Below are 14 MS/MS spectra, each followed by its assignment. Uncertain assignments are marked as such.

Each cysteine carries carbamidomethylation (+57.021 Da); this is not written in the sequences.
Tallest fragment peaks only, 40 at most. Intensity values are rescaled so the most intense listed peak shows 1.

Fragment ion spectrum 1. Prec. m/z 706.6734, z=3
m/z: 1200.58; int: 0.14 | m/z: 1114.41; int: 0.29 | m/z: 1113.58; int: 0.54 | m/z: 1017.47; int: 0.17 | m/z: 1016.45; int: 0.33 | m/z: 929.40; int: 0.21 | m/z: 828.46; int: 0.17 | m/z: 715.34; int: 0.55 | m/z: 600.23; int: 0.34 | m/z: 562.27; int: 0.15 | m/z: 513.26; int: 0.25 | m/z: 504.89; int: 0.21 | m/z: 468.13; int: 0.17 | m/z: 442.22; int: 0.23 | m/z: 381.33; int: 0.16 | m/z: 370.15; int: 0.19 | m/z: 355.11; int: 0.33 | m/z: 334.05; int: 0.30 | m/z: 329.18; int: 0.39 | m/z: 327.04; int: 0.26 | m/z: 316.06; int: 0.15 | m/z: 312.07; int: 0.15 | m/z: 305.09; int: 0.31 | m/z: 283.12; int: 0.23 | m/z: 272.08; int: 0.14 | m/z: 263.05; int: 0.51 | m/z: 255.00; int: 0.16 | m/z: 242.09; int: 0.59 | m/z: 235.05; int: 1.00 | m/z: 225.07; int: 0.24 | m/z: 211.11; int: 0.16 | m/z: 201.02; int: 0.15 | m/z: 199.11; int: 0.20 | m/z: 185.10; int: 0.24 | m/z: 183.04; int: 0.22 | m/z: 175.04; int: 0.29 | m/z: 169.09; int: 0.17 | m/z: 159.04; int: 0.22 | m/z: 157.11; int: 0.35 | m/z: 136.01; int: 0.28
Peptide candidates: {"DFASPANSQSPSTLDSALGPR": 0.99}
Bond coverage: 15 of 20 | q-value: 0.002 | Protein match: 5-azacytidine induced gene 1 (Predicted), isoform CRA_a (Cep131, A6HLA8) | Neutral mass: 2116.998 Da
Fragment assignments:
y1-H2O 157.11
y1 175.04
b4²⁺ 211.11
a2 235.05
y2-NH3 255.00
b2 263.05
y2 272.08
y3-NH3 312.07
b3-H2O 316.06
y3 329.18
b3 334.05
y4 442.22
y5 513.26
y6 600.23
y7 715.34
y8 828.46
y9 929.40
y10 1016.45
y10 isotope 1017.47
y11 1113.58
y11 isotope 1114.41
y12 1200.58

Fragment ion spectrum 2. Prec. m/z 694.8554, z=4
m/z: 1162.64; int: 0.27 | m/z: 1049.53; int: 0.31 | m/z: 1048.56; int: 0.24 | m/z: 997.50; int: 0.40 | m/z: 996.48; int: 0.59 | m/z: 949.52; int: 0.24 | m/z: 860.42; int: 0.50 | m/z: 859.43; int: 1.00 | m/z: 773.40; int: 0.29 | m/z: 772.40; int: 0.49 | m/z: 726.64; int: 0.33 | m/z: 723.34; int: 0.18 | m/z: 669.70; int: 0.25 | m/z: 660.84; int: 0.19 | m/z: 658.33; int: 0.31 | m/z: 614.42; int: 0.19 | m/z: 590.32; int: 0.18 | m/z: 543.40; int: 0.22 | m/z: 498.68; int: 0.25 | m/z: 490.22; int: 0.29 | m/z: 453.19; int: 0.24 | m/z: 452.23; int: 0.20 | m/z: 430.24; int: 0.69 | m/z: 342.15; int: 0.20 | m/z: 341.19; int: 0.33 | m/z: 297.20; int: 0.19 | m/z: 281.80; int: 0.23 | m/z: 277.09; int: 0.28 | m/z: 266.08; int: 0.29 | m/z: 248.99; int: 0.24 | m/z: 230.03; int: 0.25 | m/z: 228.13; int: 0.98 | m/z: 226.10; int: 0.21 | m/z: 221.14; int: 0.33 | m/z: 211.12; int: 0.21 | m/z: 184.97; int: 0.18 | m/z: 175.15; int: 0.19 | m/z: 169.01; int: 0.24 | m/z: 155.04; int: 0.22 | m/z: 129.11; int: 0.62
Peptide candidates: {"HKPGAVQETTFELGGDIHSGTALPASR": 0.99}
Bond coverage: 13 of 26 | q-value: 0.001 | Neutral mass: 2775.392 Da
Fragment assignments:
y1 175.15
b4²⁺ 211.12
b2 266.08
y4 430.24
y10²⁺ 498.68
y5 543.40
b6 590.32
y6 614.42
y14-H2O²⁺ 660.84
y14²⁺ 669.70
y15²⁺ 726.64
y8 772.40
y8 isotope 773.40
y9 859.43
y9 isotope 860.42
y10 996.48
y10 isotope 997.50
b10 1049.53

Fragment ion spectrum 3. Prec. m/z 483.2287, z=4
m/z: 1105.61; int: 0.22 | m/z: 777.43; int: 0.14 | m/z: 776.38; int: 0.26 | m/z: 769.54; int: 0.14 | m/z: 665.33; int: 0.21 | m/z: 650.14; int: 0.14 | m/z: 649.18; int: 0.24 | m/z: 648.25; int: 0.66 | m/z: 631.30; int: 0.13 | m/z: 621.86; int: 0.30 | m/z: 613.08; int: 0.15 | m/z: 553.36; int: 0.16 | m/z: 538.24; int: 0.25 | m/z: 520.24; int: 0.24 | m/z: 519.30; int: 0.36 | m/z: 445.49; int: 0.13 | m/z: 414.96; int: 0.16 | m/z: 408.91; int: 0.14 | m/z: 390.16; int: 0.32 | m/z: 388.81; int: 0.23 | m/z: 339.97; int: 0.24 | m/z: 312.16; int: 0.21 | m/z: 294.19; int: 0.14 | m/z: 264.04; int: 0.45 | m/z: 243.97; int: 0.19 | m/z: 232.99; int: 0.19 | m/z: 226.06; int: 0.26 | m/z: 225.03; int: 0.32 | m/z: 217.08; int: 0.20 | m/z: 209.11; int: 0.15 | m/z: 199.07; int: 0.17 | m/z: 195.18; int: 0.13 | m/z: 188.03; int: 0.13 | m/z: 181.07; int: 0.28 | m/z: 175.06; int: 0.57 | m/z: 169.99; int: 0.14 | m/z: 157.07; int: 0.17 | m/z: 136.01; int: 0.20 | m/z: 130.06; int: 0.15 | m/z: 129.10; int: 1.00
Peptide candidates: {"ENMEPSHSEIKEESKR": 0.99}
Bond coverage: 11 of 15 | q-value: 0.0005 | Neutral mass: 1928.886 Da
Fragment assignments:
y1-H2O 157.07
y1 175.06
b3²⁺ 188.03
b2 243.97
y6²⁺ 388.81
y3 390.16
y10³⁺ 414.96
y7²⁺ 445.49
y4 519.30
y9²⁺ 553.36
y10²⁺ 621.86
y5-NH3 631.30
y5 648.25
y5 isotope 649.18
y11²⁺ 665.33
y13-H2O²⁺ 769.54
y6 776.38
y6 isotope 777.43
y9 1105.61

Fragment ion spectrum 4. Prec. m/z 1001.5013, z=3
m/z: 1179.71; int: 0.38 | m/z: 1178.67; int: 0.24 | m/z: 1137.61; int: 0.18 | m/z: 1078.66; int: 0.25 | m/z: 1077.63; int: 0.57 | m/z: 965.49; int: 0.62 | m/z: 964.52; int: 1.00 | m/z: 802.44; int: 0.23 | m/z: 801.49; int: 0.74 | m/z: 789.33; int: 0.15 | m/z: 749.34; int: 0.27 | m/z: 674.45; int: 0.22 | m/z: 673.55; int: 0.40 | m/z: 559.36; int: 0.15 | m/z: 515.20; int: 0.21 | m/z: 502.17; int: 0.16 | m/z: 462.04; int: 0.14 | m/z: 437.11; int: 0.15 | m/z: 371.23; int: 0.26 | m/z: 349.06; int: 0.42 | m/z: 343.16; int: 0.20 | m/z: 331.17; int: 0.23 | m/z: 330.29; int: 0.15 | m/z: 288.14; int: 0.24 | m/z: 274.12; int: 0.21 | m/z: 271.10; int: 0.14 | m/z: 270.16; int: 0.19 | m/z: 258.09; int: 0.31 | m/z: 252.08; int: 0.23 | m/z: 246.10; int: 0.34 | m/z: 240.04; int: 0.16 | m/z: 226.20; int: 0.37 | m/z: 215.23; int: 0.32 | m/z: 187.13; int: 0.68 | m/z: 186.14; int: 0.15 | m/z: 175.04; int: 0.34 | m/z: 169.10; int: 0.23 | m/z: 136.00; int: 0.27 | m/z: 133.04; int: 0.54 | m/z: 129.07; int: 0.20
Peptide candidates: {"STCLYGQLPKFEDGDLTLYQSNAILR": 0.90}
Bond coverage: 8 of 25 | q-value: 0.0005 | Neutral mass: 3001.482 Da
Fragment assignments:
imm Y 136.00
y1 175.04
y2-H2O 270.16
y2 288.14
b3-H2O 331.17
b3 349.06
y6 673.55
y6 isotope 674.45
y7 801.49
y7 isotope 802.44
y8 964.52
y8 isotope 965.49
y9 1077.63
y9 isotope 1078.66
y10 1178.67

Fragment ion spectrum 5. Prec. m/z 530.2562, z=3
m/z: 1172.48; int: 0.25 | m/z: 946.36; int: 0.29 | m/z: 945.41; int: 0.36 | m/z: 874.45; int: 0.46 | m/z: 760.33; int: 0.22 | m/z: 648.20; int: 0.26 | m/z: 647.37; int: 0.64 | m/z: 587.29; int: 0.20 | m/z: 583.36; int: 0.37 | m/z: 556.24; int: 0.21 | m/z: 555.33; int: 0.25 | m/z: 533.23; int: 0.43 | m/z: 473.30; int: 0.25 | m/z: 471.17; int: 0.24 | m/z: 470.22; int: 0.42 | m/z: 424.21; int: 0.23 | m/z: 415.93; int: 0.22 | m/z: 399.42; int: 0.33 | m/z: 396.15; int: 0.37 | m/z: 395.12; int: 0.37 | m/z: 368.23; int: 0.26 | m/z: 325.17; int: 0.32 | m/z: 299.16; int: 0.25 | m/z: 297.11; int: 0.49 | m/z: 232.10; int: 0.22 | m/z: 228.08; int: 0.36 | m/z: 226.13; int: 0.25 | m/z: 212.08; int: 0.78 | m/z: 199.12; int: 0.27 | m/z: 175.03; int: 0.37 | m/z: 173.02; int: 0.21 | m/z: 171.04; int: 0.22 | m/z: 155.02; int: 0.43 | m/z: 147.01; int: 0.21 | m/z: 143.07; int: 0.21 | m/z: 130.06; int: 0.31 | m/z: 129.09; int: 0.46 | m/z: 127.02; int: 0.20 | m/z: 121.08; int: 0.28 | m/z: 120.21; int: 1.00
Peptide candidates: {"DGFPGGLANLDHYGR": 0.99}
Bond coverage: 10 of 14 | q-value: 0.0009 | Neutral mass: 1587.747 Da
Fragment assignments:
imm F 120.21
b2-H2O 155.02
b2 173.02
y1 175.03
y2 232.10
y3 395.12
y12³⁺ 424.21
y8²⁺ 473.30
y11²⁺ 587.29
y5 647.37
y5 isotope 648.20
y6 760.33
y7 874.45
y8 945.41
y11 1172.48

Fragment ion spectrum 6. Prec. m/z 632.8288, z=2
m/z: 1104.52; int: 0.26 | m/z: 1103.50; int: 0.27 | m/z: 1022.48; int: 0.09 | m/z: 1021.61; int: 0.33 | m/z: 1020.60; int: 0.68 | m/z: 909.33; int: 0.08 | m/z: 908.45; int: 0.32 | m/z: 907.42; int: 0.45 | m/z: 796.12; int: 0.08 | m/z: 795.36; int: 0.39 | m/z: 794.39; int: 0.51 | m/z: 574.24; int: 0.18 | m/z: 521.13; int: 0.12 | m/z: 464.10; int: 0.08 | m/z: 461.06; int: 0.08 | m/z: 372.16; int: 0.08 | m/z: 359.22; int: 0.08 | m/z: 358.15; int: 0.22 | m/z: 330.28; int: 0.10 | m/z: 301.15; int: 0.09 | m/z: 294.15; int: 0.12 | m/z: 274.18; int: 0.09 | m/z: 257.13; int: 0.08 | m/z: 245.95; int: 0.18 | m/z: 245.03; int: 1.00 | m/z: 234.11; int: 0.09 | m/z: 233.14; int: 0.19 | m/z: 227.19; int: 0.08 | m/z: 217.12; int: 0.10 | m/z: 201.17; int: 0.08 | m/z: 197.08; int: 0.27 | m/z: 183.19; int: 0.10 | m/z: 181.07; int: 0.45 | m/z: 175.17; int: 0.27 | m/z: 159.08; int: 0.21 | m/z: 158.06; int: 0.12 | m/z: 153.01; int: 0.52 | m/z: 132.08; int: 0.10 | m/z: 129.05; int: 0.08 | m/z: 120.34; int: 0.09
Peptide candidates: {"PM(+15.99)ILGYWNVR": 0.80, "(+42.01)-AMILGYWNVR": 0.05}
More than one sequence is compatible with the scan.
Neutral mass: 1263.643 Da
Fragment assignments (best match):
y1-NH3 158.06
imm W 159.08
y1 175.17
a2 217.12
b2-H2O 227.19
b2 245.03
y2-NH3 257.13
y2 274.18
a3 330.28
b3 358.15
y4 574.24
y6 794.39
y7 907.42
y7 isotope 908.45
y8 1020.60
y8 isotope 1021.61

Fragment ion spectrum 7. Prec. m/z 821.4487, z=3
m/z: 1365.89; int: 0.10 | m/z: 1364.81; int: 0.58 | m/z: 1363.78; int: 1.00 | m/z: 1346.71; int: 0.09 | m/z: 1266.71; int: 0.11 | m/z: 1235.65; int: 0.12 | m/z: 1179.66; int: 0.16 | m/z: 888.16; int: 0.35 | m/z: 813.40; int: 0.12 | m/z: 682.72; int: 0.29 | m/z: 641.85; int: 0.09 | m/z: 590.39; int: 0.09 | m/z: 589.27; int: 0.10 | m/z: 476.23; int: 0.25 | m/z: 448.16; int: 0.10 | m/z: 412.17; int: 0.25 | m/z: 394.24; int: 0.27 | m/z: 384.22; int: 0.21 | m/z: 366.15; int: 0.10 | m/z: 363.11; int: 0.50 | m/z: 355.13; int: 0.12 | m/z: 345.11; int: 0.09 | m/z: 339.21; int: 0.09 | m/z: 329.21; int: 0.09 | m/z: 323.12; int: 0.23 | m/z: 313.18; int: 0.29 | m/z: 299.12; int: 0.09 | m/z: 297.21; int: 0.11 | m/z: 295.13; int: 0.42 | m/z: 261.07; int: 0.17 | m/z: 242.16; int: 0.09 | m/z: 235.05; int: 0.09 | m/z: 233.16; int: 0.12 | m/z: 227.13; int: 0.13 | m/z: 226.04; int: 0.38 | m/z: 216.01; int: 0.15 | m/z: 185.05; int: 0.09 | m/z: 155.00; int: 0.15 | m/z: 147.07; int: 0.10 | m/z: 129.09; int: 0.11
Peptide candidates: {"M(+15.99)SQLLVPGASVPSPLRPWGPQTK": 0.90}
Bond coverage: 10 of 22 | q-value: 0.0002 | Protein match: Synapsin-3 (Syn3, O70441) | Neutral mass: 2461.324 Da
Fragment assignments:
y1-H2O 129.09
y1 147.07
b2 235.05
b5²⁺ 295.13
b3-H2O 345.11
b3 363.11
b4 476.23
b5 589.27
y12²⁺ 682.72
y7 813.40
y17²⁺ 888.16
y10 1179.66
y11 1266.71
y12-NH3 1346.71
y12 1363.78
y12 isotope 1364.81

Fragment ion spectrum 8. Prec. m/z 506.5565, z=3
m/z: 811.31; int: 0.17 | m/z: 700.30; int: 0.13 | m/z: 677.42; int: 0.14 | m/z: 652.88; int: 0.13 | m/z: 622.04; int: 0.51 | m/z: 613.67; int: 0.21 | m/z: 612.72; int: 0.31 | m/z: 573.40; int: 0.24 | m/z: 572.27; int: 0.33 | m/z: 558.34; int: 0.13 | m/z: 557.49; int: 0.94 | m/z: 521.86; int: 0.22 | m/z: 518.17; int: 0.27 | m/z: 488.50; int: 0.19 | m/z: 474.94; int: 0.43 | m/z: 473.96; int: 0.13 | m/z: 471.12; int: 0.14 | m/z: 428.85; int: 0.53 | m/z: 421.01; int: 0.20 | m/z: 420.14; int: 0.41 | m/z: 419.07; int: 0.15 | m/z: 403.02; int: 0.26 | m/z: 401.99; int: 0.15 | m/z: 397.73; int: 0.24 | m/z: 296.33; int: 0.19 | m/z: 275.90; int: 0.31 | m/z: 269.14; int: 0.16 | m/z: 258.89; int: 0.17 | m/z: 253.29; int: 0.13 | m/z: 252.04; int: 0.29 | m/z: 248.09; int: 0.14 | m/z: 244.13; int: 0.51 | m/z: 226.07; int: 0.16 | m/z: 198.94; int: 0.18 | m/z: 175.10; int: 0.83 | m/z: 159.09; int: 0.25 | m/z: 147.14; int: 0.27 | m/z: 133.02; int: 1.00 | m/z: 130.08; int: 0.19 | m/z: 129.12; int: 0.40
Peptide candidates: {"DCEAADRQPYHR": 0.99}
Bond coverage: 8 of 11 | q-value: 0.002 | Protein match: Regulating synaptic membrane exocytosis protein 2 (Rims2, Q9JIS1) | Neutral mass: 1516.648 Da
Fragment assignments:
y1 175.10
a2 248.09
b2 275.90
y6²⁺ 428.85
b8²⁺ 473.96
y3 474.94
y8²⁺ 521.86
y9²⁺ 557.49
y4 572.27
y10²⁺ 622.04
y5 700.30

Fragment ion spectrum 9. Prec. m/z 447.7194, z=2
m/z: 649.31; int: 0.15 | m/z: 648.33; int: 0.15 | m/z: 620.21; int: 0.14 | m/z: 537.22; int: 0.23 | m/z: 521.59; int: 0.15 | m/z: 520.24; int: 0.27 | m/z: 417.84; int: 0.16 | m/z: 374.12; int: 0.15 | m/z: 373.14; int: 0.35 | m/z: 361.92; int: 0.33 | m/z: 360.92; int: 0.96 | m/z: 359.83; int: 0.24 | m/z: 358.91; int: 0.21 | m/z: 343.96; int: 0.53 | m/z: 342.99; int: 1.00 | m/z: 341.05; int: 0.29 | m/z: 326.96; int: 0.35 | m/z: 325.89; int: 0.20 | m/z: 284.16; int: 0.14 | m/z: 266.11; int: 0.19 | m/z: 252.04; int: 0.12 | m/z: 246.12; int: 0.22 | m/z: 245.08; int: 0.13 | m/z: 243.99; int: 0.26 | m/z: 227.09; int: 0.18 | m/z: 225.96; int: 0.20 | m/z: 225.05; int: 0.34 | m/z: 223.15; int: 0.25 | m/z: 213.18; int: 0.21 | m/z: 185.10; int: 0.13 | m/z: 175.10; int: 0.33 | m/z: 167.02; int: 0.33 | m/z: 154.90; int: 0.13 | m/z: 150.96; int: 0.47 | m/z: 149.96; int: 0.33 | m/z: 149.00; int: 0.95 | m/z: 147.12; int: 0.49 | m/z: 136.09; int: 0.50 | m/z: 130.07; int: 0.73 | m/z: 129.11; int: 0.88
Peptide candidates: {"QDEFTVR": 0.45, "YDELQAR": 0.10, "another sequence or form": 0.45}
More than one sequence is compatible with the scan.
Neutral mass: 893.424 Da
Fragment assignments (best match):
y1 175.10
b2 243.99
b3 373.14
b4 520.24

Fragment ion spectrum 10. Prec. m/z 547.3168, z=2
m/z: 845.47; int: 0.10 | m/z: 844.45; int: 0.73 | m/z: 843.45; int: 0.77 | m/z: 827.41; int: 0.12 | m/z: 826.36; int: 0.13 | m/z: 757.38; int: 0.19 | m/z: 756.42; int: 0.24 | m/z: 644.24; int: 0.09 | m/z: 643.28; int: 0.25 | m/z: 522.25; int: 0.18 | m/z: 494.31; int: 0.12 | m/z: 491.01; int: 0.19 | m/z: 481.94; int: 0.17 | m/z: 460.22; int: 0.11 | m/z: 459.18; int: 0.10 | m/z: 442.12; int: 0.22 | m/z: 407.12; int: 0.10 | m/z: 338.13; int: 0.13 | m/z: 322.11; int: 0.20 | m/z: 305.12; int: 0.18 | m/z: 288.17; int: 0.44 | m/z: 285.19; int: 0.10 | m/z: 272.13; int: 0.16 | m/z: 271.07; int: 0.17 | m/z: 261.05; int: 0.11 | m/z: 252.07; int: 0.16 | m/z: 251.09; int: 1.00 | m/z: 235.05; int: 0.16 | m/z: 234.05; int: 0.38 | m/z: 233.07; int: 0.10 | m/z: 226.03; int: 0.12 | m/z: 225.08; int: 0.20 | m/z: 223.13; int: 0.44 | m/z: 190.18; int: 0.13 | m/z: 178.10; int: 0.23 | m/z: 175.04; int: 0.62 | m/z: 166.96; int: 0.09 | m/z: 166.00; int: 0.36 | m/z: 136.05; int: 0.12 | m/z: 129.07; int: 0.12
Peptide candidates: {"LHSLALHFR": 0.99}
Bond coverage: 8 of 8 | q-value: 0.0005 | Neutral mass: 1092.619 Da
Fragment assignments:
y1 175.04
a2 223.13
b2-H2O 233.07
b2 251.09
y2-NH3 305.12
y2 322.11
b3 338.13
y3 459.18
b8²⁺ 460.22
y8²⁺ 491.01
b5 522.25
y5 643.28
y5 isotope 644.24
y6 756.42
y7-NH3 826.36
y7 843.45

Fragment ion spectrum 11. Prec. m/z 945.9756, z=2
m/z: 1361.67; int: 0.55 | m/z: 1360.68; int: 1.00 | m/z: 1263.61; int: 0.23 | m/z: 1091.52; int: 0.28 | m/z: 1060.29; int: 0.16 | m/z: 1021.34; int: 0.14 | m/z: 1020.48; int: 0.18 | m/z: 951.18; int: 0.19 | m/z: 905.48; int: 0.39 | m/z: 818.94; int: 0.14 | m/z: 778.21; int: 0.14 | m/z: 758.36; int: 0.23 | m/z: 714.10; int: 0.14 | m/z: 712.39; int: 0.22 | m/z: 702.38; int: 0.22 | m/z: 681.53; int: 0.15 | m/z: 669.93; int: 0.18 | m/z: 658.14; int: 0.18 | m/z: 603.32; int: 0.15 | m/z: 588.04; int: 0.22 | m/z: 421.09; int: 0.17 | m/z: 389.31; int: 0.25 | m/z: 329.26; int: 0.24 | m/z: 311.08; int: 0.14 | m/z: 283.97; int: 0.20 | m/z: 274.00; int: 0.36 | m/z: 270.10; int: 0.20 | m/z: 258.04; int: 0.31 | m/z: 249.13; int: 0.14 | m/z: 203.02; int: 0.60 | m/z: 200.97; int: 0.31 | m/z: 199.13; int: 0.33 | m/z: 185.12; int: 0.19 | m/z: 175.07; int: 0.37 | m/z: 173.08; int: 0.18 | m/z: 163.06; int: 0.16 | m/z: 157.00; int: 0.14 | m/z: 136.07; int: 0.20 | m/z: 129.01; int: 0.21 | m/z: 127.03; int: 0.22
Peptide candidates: {"AMAEQPTAADFVAATLQR": 0.99}
Bond coverage: 8 of 17 | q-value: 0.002 | Neutral mass: 1889.937 Da
Fragment assignments:
y1-H2O 157.00
y1 or a2 175.07
b2-H2O 185.12
b2 203.02
b3 274.00
y7 758.36
y8 905.48
y9 1020.48
y9 isotope 1021.34
y10 1091.52
y12 1263.61
y13 1360.68
y13 isotope 1361.67

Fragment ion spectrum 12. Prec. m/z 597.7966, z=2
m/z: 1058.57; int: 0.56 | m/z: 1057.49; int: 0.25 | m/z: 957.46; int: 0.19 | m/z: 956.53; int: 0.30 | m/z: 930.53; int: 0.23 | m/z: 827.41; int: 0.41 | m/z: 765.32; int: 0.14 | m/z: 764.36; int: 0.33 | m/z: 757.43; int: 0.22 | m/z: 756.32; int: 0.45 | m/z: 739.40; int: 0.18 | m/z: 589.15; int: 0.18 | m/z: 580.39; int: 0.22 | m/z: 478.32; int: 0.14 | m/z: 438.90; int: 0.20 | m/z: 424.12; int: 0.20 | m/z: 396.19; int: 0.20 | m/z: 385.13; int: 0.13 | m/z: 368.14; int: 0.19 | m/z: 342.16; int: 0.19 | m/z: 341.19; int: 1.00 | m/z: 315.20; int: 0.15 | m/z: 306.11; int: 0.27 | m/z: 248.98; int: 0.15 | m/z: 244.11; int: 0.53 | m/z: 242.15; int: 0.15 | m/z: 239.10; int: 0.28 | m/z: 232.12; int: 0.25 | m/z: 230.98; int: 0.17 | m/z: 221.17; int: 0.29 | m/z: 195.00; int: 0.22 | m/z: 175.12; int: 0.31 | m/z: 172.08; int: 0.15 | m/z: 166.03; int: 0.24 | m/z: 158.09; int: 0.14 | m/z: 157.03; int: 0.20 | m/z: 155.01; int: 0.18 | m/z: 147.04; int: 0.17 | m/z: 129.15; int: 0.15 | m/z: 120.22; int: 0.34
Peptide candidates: {"HTEAPGQLEGR": 0.99}
Bond coverage: 6 of 10 | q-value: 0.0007 | Neutral mass: 1193.579 Da
Fragment assignments:
y1-H2O 157.03
y1 175.12
b2-H2O 221.17
y2 232.12
b2 239.10
b3 368.14
y7-NH3 739.40
y7 756.32
y7 isotope 757.43
y8 827.41
y9 956.53
y9 isotope 957.46
y10 1057.49

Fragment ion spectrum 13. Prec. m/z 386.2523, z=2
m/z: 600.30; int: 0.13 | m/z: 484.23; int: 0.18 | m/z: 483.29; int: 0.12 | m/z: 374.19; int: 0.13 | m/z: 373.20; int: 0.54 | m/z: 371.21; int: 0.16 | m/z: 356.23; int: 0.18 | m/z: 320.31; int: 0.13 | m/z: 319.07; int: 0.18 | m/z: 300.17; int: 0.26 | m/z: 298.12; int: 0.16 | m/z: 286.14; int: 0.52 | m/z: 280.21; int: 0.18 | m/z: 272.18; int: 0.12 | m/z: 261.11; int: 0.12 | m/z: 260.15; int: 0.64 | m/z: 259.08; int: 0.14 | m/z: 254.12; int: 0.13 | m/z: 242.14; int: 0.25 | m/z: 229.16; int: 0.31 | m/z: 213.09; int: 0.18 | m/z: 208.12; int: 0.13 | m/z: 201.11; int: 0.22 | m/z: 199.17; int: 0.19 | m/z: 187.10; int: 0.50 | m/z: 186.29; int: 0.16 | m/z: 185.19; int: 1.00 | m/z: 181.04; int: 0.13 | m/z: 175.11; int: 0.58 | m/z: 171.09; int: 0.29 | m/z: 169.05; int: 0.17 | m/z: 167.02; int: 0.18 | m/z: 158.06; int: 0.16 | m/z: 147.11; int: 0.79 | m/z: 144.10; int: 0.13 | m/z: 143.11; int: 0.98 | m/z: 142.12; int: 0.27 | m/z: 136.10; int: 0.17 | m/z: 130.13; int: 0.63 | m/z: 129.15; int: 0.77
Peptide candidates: {"EGLVLLK": 0.35, "IVEGILK": 0.15, "GDLLLLK": 0.10, "another sequence or form": 0.40}
More than one sequence is compatible with the scan.
Neutral mass: 770.490 Da
Fragment assignments (best match):
y1-H2O 129.15
y1 147.11
b2-H2O 169.05
b2 187.10
y2-H2O 242.14
y2 260.15
a3 272.18
b3 300.17
y3-NH3 356.23
y3 373.20
y3 isotope 374.19

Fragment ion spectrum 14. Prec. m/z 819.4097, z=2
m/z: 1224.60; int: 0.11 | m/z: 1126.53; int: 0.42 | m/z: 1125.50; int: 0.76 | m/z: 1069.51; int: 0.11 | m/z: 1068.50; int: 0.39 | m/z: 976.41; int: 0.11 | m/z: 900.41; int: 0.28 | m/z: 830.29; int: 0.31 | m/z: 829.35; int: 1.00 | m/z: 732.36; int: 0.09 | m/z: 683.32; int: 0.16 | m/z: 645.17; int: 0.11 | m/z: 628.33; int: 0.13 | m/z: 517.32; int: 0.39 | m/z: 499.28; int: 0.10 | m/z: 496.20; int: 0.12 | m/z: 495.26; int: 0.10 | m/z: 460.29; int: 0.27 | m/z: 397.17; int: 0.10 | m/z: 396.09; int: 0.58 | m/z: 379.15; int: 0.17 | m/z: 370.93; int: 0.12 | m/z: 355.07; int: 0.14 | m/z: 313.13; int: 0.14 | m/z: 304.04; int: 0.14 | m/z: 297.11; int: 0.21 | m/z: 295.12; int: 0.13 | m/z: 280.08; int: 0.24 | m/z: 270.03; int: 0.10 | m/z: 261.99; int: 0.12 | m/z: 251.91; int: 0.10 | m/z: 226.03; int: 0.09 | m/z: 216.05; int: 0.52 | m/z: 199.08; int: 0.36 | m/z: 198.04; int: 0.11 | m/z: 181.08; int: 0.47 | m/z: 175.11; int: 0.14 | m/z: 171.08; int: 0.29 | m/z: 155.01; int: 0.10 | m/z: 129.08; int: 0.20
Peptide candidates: {"TNPTVGPAAPSQGPTDK": 0.99}
Bond coverage: 12 of 16 | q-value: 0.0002 | Protein match: SLIT-ROBO Rho GTPase-activating protein 1 (Srgap1, F1M287) | Neutral mass: 1636.805 Da
Fragment assignments:
y1-H2O 129.08
b2-H2O 198.04
b2-NH3 199.08
b2 216.05
y2 261.99
b3-H2O 295.12
b3 313.13
b4-H2O 396.09
y4 460.29
b5-H2O 495.26
b5-NH3 496.20
y5-H2O 499.28
y5 517.32
y6-NH3 628.33
y6 645.17
y7 732.36
y8 829.35
y8 isotope 830.29
y9 900.41
b11-NH3 976.41
y11 1068.50
y11 isotope 1069.51
y12 1125.50
y12 isotope 1126.53
y13 1224.60

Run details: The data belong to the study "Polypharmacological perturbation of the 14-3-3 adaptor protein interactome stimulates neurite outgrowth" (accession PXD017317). organism=Rattus norvegicus. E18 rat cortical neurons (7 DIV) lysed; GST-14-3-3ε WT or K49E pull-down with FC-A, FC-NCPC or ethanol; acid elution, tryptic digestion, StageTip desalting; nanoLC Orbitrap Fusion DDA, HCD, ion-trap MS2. Protease used: trypsin. Instrument | Orbitrap Fusion. Fragment masses are of low resolution, good to about 0.5 m/z.